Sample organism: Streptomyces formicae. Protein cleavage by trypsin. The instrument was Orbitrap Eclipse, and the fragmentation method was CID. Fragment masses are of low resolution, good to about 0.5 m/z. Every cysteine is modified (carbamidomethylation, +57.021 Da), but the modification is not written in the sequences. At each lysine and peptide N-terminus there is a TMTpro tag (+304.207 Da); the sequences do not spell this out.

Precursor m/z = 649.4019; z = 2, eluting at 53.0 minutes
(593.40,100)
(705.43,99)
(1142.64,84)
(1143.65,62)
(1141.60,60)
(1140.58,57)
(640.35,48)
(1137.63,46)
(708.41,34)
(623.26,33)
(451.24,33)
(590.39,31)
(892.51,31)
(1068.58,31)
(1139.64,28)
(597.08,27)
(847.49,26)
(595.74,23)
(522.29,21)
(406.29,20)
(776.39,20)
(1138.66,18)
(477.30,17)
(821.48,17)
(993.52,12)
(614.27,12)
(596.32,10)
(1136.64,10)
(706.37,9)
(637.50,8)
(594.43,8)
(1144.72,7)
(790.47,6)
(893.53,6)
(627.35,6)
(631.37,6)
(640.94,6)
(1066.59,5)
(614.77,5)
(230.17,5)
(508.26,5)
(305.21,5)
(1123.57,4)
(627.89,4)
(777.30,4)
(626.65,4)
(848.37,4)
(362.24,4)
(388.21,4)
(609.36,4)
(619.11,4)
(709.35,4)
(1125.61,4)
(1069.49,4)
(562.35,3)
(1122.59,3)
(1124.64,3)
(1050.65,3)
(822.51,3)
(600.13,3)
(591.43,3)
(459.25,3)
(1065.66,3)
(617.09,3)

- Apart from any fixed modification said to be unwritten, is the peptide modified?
  No, nothing to report.

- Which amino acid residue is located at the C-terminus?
  Lysine, i.e. K.

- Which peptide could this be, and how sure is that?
  TALDAAK
Confidence in the match: 0.99

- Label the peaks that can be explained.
  593.40 -> y3, 705.43 -> b4, 640.35 -> prec-H2O++, 708.41 -> y4, 451.24 -> y1, 590.39 -> b3, 892.51 -> y6, 847.49 -> b6, 522.29 -> y2, 406.29 -> b1, 776.39 -> b5, 477.30 -> b2, 821.48 -> y5, 706.37 -> b4 isotope, 594.43 -> y3 isotope, 893.53 -> y6 isotope, 777.30 -> b5 isotope, 848.37 -> b6 isotope, 709.35 -> y4 isotope, 562.35 -> a3, 822.51 -> y5 isotope, 591.43 -> b3 isotope, 459.25 -> b2-H2O

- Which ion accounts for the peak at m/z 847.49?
  The identity of the m/z 847.49 peak is b6: the first 6 residues (TALDAA), charge 1+.

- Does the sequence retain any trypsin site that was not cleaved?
  No missed sites.

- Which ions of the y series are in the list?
  y1, y2, y3, y4, y5 and y6.